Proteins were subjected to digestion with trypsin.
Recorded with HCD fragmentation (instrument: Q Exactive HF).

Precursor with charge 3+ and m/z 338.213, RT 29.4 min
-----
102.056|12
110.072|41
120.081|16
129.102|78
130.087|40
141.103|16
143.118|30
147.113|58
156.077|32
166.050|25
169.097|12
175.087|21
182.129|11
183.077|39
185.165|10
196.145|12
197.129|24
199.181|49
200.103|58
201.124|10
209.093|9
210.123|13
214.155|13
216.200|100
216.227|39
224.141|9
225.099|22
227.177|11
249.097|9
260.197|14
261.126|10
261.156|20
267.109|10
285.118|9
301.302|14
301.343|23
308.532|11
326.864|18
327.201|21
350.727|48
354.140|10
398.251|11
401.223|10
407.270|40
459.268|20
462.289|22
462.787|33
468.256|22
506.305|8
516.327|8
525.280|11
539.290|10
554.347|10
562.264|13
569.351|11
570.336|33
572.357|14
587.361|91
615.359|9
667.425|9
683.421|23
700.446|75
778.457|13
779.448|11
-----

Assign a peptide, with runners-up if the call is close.
AQLLARVNK [99%]

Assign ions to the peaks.
129.10 y1-H2O; 130.09 y1-NH3; 147.11 y1; 183.08 b2-NH3; 200.10 b2; 261.16 y2; 350.73 y6++; 407.27 y7++; 462.79 y8-NH3++; 516.33 y4; 570.34 y5-NH3; 587.36 y5; 683.42 y6-NH3; 700.45 y6

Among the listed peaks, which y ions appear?
y1, y2, y4, y5, y6 and y7.